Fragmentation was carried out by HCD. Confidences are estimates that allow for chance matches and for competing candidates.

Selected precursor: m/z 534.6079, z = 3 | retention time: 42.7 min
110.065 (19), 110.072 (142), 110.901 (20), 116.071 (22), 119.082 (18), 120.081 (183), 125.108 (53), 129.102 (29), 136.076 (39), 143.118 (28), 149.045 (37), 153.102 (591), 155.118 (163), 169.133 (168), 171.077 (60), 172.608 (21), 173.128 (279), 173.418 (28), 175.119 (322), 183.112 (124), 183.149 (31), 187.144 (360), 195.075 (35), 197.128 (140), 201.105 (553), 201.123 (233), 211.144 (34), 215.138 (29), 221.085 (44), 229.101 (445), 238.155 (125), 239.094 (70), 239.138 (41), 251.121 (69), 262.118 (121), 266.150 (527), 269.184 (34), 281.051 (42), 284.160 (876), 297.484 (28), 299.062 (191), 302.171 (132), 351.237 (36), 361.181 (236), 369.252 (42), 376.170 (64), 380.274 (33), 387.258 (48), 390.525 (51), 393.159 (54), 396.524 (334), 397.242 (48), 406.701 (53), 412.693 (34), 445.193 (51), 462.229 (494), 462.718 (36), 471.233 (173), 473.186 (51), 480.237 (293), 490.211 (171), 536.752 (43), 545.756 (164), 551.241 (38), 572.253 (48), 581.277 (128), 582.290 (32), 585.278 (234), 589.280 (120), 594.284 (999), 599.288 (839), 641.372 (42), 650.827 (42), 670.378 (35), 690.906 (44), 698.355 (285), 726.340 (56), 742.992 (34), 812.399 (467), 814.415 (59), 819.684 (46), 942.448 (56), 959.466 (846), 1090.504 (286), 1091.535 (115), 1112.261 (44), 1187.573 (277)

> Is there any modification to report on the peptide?
No reportable modification.

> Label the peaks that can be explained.
y1 175.119; y3 361.181; y4 462.229; y5 599.288; y6 698.355; y7 812.399; y7 2+ 406.701; y8 959.466; y8 2+ 480.237; y9 1090.504; y9 2+ 545.756; y10 2+ 594.284; y11 2+ 650.827; b2 201.123; b3 302.171; y5-H2O 581.277; y8-NH3 942.448; y8-H2O 2+ 471.233; y9-H2O 2+ 536.752; y10-H2O 2+ 585.278; b2-H2O 183.112; b3-H2O 284.160; b4-H2O 397.242; a2 173.128; internal-LP-CO 183.149; internal-TL-CO 187.144; internal-TL-H2O 197.128; internal-PM-CO 201.105; internal-LP 211.144; internal-TL 215.138; internal-PM 229.101; internal-FN 262.118; internal-PMF 376.170; internal-MFN 393.159; internal-PMFN 490.211; internal-PMFNV 589.280; internal-PMFNVH 726.340; immonium H 110.072; immonium F 120.081

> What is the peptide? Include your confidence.
LSTLPMFNVHTGER [0.99]